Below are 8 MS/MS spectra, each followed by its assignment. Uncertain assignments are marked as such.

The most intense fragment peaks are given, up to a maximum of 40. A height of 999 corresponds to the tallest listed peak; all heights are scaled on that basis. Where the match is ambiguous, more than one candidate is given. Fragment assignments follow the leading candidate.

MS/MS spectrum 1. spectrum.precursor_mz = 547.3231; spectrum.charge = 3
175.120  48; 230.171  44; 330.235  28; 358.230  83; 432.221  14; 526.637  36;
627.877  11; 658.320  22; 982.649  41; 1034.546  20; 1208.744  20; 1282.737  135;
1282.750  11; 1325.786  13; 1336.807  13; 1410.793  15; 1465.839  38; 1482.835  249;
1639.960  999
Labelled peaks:
- 175.120: y1
- 432.221: y3
- 658.320: y5
- 1282.737: y9
- 358.230: b1
- 982.649: b5
- 1208.744: b7
- 1336.807: b8
- 1465.839: b9
- 330.235: a1
- 1639.960: prec
- 230.171: tag ion
Matches:
1. (+229.16)-QPLGK(+229.16)PEQER: high

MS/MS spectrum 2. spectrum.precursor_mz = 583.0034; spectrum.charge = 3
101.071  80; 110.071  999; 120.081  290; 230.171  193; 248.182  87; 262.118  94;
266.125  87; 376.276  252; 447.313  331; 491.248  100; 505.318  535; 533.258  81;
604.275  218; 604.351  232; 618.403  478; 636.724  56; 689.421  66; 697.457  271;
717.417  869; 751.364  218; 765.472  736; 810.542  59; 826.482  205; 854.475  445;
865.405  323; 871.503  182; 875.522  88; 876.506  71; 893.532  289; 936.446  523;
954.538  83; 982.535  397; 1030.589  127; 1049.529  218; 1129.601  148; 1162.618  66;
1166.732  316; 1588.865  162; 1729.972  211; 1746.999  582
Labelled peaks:
- 376.276: y1
- 505.318: y2
- 618.403: y3
- 765.472: y4
- 893.532: y5
- 1030.589: y6
- 491.248: b2
- 717.417: b4
- 854.475: b5
- 982.535: b6
- 1129.601: b7
- 875.522: y5-H2O
- 876.506: y5-NH3
- 689.421: a4
- 826.482: a5
- 954.538: a6
- 1746.999: prec
- 266.125: internal-HQ
- 101.071: Imm-Q
- 110.071: Imm-H
- 120.081: Imm-F
- 230.171: tag ion
Matches:
1. (+229.16)-SC(+71.04)LLHQFIEK(+229.16): high

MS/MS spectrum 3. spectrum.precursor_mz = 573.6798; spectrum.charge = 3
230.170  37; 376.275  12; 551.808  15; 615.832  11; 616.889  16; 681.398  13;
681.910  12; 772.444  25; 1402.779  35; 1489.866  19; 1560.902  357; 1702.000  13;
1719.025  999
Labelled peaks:
- 376.275: y1
- 616.889: y6++
- 681.398: y7++
- 551.808: b5++
- 615.832: b6++
- 1719.025: prec
- 230.170: tag ion
Matches:
1. (+229.16)-QEEK(+229.16)EQIK(+229.16): fairly high

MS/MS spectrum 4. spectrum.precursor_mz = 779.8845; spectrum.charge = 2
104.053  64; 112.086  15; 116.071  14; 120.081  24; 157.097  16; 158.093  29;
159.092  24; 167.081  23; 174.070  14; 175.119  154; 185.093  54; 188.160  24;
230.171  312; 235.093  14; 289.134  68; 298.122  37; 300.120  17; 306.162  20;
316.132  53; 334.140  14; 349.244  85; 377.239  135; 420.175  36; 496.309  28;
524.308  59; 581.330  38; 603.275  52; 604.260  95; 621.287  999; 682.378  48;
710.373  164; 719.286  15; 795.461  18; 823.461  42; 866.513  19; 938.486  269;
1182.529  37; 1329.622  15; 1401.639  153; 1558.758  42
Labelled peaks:
- 175.119: y1
- 306.162: y2
- 621.287: y5
- 1182.529: y10
- 377.239: b1
- 524.308: b2
- 581.330: b3
- 710.373: b4
- 823.461: b5
- 938.486: b6
- 158.093: y1-NH3
- 289.134: y2-NH3
- 420.175: y3-NH3
- 603.275: y5-H2O
- 604.260: y5-NH3
- 719.286: y6-NH3
- 349.244: a1
- 496.309: a2
- 682.378: a4
- 795.461: a5
- 1558.758: prec
- 157.097: internal-PS-CO
- 167.081: internal-PS-H2O
- 185.093: internal-PS
- 298.122: internal-PSM-H2O
- 300.120: internal-DPS
- 316.132: internal-PSM
- 334.140: internal-FGE
- 104.053: Imm-M
- 112.086: Imm-R-NH3
- 120.081: Imm-F
- 230.171: tag ion
Matches:
1. (+229.16)-FFGEIDPSMMR: high

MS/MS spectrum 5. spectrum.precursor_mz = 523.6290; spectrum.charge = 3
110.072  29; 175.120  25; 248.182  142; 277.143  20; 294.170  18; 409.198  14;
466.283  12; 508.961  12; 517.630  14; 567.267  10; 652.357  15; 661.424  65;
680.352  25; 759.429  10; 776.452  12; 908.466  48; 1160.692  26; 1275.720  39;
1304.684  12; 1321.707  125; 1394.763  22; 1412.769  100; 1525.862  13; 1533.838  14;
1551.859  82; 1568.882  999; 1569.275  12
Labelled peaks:
- 175.120: y1
- 776.452: y7
- 1394.763: b11
- 759.429: y7-NH3
- 517.630: prec-H2O+++
- 1568.882: prec
- 110.072: Imm-H
Matches:
1. (+229.16)-SLPEHVFQGLGR: low

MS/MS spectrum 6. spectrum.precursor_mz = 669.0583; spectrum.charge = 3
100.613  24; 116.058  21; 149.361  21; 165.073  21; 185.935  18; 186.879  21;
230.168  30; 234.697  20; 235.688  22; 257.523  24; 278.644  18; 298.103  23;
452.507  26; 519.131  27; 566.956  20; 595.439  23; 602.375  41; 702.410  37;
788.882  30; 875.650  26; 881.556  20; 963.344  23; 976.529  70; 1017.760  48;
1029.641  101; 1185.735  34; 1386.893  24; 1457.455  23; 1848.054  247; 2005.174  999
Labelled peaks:
- 602.375: y3
- 1029.641: b5
- 1185.735: b7
- 702.410: b9++
- 2005.174: prec
Matches:
1. (+229.16)-VVK(+229.16)EDGVMSPEK(+229.16): fairly high

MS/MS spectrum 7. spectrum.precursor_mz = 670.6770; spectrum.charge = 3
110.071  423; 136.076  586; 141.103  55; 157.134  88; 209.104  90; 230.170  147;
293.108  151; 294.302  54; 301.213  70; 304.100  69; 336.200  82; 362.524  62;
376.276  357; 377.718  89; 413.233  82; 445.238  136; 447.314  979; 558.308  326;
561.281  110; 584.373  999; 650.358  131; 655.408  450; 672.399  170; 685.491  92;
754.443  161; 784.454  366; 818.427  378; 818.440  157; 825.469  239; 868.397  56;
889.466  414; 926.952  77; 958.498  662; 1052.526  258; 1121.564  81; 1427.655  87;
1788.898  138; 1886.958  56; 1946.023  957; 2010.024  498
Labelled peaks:
- 376.276: y1
- 447.314: y2
- 584.373: y3
- 655.408: y4
- 784.454: y5
- 958.498: y6
- 1121.564: y7
- 561.281: y7++
- 558.308: b4
- 818.427: b6
- 889.466: b7
- 1052.526: b8
- 825.469: b7-CH4SO
- 2010.024: prec
- 209.104: internal-AH
- 110.071: Imm-H
- 136.076: Imm-Y
- 230.170: tag ion
Matches:
1. (+229.16)-AAADLM(+15.99)AYC(+71.04)EAHAK(+229.16): high

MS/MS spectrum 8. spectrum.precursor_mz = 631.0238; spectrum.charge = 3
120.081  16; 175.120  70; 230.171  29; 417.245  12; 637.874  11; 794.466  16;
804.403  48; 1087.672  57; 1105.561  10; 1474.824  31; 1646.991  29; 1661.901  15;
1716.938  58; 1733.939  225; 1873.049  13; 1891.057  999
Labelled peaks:
- 175.120: y1
- 417.245: y3
- 1087.672: y7
- 1646.991: y10
- 804.403: b5
- 637.874: b7++
- 1474.824: b9
- 794.466: b10++
- 1716.938: b11
- 1891.057: prec
- 230.171: tag ion
Matches:
1. (+42.01)-SDK(+229.16)SDLK(+229.16)AELER: high

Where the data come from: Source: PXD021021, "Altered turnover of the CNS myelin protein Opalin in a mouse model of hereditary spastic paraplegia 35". The biological source of the sample is Mus musculus. The proteins had been digested by trypsin. Acquired on LTQ Orbitrap Velos. Fragments with a clear isotope pattern were recalculated as singly charged ions.